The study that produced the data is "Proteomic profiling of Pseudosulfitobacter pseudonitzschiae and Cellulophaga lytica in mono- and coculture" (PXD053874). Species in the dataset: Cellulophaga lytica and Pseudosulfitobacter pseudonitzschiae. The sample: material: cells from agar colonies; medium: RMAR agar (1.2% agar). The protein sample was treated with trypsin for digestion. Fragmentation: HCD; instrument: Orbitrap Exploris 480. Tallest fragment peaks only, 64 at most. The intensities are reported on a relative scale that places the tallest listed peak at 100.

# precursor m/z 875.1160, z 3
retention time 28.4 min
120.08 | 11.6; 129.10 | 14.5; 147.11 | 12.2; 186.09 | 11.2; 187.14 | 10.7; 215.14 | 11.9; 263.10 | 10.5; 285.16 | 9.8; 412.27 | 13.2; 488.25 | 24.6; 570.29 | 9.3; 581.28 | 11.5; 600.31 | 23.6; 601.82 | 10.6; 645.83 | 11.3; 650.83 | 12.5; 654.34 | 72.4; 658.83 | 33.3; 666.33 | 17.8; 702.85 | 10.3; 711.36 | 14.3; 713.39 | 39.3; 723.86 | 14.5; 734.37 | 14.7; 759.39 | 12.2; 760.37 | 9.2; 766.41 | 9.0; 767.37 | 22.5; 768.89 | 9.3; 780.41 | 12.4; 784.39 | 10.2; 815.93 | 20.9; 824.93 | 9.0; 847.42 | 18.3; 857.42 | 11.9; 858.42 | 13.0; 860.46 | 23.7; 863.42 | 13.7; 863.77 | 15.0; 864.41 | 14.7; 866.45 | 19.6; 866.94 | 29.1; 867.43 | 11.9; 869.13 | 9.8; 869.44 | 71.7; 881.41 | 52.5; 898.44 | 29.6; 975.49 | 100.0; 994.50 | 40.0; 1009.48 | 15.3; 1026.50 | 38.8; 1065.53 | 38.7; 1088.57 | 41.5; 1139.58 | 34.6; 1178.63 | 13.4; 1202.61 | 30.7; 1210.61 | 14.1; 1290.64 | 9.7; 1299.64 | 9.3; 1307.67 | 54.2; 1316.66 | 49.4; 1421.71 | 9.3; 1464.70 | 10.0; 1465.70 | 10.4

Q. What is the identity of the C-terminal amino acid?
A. Residue: lysine (K).

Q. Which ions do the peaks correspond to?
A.
975.49  b8
654.34  y11^2
869.44  precursor-17^3
1307.67  y11
881.41  y7-17
1316.66  b11
1088.57  b9
713.39  b6
1026.50  y8
1139.58  y9
658.83  b11^2
1202.61  b10
898.44  y7
488.25  b8^2
860.46  b7
600.31  b5
767.37  y6-17
815.93  y14-18^2
1009.48  y8-17
734.37  b13-17^2
129.10  y1-18
711.36  y12^2
1210.61  y10
412.27  y3
147.11  y1
120.08  imm F
645.83  y11-17^2
601.82  b10^2
263.10  int(FD)
702.85  y12-17^2
784.39  y6
1290.64  y11-17
1299.64  b11-17
1421.71  y12
570.29  y9^2
824.93  y14^2

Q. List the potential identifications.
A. NRISEIFDINNPALQNNEEHKK (confidence 99%)